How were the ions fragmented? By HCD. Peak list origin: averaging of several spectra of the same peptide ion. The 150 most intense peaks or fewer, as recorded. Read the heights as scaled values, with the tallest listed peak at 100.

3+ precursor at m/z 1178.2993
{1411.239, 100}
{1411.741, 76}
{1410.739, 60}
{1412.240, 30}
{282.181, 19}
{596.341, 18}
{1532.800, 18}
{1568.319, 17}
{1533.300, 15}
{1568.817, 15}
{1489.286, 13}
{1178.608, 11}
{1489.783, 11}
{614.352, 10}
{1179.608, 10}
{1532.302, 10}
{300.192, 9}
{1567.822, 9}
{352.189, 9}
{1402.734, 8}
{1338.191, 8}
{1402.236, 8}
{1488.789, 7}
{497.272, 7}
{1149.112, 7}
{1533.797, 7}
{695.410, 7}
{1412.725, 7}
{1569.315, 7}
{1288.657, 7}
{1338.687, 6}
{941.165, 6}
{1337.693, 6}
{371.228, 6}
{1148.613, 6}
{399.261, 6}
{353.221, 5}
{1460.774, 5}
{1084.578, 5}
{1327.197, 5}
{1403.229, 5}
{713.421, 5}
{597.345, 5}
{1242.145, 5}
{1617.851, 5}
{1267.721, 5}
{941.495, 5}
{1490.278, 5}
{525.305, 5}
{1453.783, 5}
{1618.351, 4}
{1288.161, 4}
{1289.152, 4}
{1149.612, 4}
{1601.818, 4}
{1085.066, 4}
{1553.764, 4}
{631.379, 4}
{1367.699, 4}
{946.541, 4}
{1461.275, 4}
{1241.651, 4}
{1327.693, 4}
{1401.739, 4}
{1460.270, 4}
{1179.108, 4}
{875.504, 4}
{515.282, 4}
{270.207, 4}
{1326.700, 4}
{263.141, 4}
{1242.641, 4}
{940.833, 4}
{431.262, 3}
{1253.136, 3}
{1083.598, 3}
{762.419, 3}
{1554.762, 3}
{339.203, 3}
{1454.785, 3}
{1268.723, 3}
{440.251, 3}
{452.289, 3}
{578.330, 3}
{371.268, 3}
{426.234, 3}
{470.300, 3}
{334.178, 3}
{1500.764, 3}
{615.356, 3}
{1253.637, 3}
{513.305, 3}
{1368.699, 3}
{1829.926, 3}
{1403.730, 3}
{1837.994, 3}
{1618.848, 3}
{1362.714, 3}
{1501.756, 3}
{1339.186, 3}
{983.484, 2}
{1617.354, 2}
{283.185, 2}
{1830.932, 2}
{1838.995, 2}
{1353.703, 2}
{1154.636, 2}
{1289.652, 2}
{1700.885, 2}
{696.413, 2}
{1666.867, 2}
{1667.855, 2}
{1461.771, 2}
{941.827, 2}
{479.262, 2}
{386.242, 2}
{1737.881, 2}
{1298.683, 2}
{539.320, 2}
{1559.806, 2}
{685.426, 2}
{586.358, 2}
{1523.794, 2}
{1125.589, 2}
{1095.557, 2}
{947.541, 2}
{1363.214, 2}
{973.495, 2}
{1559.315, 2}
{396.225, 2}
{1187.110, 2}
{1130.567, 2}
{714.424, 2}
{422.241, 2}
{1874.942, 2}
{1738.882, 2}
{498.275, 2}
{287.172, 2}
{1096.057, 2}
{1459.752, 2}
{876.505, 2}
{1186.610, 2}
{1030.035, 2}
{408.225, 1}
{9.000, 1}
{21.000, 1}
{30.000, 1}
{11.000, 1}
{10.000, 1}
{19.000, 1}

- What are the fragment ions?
  431.262 y4, 631.379 y6, 762.419 y7, 875.504 y8, 946.541 y9, 1083.598 y10, 1154.636 y11, 1267.721 y12, 1453.783 y14, 1837.994 y17, 1148.613 y21^2, 1241.651 y23^2, 1326.700 y25^2, 1410.739 y27^2, 1460.270 y28^2, 1488.789 y29^2, 1532.302 y30^2, 1567.822 y31^2, 1617.354 y32^2, 300.192 b3, 399.261 b4, 470.300 b5, 614.352 b7, 713.421 b8, 1353.703 y26-17^2, 1401.739 y27-18^2, 1402.236 y27-17^2, 1523.794 y30-17^2, 1559.315 y31-17^2, 282.181 b3-18, 452.289 b5-18, 539.320 b6-18, 596.341 b7-18, 695.410 b8-18, 371.268 a4, 586.358 a7, 685.426 a8, 339.203 int PAGL, 371.228 int TVVA, 396.225 int PAGLG, 283.185 b3-18+i, 597.345 b7-18+i, 615.356 b7+i, 696.413 b8-18+i, 714.424 b8+i, 876.505 y8+i, 947.541 y9+i, 1149.112 y21^2+i, 1149.612 y21^2+2i, 1242.145 y23^2+i, 1242.641 y23^2+2i, 1268.723 y12+i, 1327.197 y25^2+i, 1327.693 y25^2+2i, 1402.734 y27-17^2+i, 1403.229 y27-17^2+2i, 1403.730 y27-17^2+3i, 1411.239 y27^2+i, 1411.741 y27^2+2i, 1412.240 y27^2+3i, 1454.785 y14+i, 1460.774 y28^2+i, 1461.275 y28^2+2i, 1461.771 y28^2+3i, 1489.286 y29^2+i, 1489.783 y29^2+2i, 1490.278 y29^2+3i, 1532.800 y30^2+i, 1533.300 y30^2+2i, 1533.797 y30^2+3i, 1559.806 y31-17^2+i, 1568.319 y31^2+i, 1568.817 y31^2+2i, 1569.315 y31^2+3i, 1617.851 y32^2+i, 1618.351 y32^2+2i, 1618.848 y32^2+3i, 1838.995 y17+i

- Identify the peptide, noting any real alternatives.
  VTVVASGVPAGLGEPVFDRLDADIAHALMSINAVK
Confidence in the match: almost certain

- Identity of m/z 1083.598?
  m/z 1083.598 is due to y10, that is, the last 10 residues (HALMSINAVK), charge 1+.

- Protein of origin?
  Chorismate synthase (aroC, P12008), residues 207 to 241.

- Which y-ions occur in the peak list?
  y4, y6, y7, y8, y9, y10, y11, y12, y14, y17, y21, y23, y25, y27, y28, y29, y30, y31 and y32.

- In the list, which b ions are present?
  b3, b4, b5, b7 and b8.